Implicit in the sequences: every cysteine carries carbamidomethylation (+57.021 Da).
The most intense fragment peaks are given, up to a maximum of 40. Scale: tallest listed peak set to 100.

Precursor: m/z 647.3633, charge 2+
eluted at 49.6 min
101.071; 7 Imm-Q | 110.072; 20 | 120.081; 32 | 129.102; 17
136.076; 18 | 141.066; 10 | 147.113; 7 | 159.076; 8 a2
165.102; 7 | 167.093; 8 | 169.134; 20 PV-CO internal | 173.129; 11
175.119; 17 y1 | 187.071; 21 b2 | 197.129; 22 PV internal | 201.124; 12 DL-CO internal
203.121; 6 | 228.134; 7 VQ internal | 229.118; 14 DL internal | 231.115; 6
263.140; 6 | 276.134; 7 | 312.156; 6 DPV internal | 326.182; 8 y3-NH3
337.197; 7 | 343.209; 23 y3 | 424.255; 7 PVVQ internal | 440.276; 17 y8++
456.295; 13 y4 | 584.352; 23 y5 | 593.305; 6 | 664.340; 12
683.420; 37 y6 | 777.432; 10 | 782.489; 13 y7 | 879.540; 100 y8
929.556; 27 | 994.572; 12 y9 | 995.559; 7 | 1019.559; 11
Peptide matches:
1) ADLDPVVQIPAR, probability 99%
Elemental formula: C57H96N16O18
Monoisotopic mass: 1292.7089 Da
Precursor mass error: +2.5 ppm
Backbone bonds with an ion: 9 of 11
Stretches of unproven order: A1-D2, P10-A11

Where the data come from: The peptides come from proteins digested with trypsin. Mass spectrometer Q Exactive HF, fragmentation HCD.